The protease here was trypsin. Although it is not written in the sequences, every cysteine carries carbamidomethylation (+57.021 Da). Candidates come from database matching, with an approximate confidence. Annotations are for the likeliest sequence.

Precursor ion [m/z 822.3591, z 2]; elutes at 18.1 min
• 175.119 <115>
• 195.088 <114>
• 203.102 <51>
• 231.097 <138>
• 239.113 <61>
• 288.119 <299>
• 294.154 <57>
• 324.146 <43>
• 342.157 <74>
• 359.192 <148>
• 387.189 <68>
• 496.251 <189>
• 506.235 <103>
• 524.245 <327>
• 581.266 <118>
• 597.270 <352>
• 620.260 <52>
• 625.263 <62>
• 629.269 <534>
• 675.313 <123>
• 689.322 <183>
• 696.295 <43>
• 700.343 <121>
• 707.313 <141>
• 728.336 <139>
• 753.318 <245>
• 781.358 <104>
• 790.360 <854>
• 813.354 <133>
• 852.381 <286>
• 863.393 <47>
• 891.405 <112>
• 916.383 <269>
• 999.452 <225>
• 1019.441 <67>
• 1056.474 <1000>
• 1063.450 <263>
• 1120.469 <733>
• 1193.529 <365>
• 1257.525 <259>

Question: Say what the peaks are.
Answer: 175.119: y1, 195.088: int. HG, 203.102: a2, 231.097: b2, 288.119: b3, 294.154: int. GVH, 342.157: int. HGF, 359.192: a4, 387.189: b4, 496.251: a5, 506.235: b5-H2O, 524.245: b5, 581.266: b6, 597.270: b12²⁺, 620.260: y11-H2O²⁺, 625.263: y5, 629.269: y11²⁺, 675.313: y13-CH4SO²⁺, 689.322: y7-CH4SO, 696.295: y6, 700.343: a7, 707.313: y13²⁺, 728.336: b7, 753.318: y7, 790.360: precursor-CH4SO²⁺, 813.354: precursor-H2O²⁺, 852.381: y8-CH4SO, 891.405: b8, 916.383: y8, 999.452: y9-CH4SO, 1056.474: y10-CH4SO, 1063.450: y9, 1120.469: y10, 1193.529: b12, 1257.525: y11

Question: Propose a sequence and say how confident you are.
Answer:
1. TEGVHGFYGASSM[Oxidation]ER (99%)

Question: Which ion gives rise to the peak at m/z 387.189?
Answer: Assignment for m/z 387.189: b4, i.e. the first 4 residues (TEGV), charge 1+.

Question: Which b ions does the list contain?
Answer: b2, b3, b4, b5, b6, b7, b8 and b12.

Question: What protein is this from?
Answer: TIM-barrel domain-containing protein (SMACR_01552, A0A8S9A5B7), residues 246 to 260.

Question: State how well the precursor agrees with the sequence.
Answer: m/z calculated: 822.3596. Resulting error: -0.6 ppm.